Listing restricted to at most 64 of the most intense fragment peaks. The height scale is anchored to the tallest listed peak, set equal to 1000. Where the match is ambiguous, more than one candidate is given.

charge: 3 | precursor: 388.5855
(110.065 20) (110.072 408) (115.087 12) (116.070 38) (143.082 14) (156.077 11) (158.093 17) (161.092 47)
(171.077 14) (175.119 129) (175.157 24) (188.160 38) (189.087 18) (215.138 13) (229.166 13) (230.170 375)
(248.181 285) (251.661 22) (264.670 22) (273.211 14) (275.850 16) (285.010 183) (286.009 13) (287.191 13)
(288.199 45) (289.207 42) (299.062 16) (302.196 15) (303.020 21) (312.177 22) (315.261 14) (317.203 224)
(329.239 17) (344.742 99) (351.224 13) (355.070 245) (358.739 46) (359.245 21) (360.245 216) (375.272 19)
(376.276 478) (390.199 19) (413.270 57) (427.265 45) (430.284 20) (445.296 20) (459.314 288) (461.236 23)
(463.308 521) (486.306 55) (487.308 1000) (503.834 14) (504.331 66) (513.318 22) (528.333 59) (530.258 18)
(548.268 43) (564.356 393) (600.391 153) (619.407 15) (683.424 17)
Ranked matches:
1. [TMT6plex]-SAVITSK[TMT6plex] | 90%
Elemental formula: C46[13C]8H96N10[15N]2O15
Theoretical neutral mass: 1162.7327 Da
Precursor error: +1.7 ppm
Bond coverage: 5 of 6
From protein: Plasminogen (PLG, A0ABI7ZLQ3)
Position in protein: 676-682
Taxon: Felis catus
Residues the ladder does not order: A2-V3
Annotated peaks:
- 161.092: TS-CO internal
- 171.077: TS-H2O internal
- 189.087: TS internal
- 215.138: IT internal
- 230.170: whole tag
- 289.207: a1
- 317.203: b1
- 359.245: y1-NH3
- 360.245: a2
- 376.276: y1
- 445.296: y2-H2O
- 459.314: a3
- 463.308: y2
- 487.308: b3
- 564.356: y3
- 600.391: b4
- 683.424: b5-H2O

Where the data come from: Source species: Felis catus. Sample details: material: serum. Digest: trypsin. MS used: Q Exactive.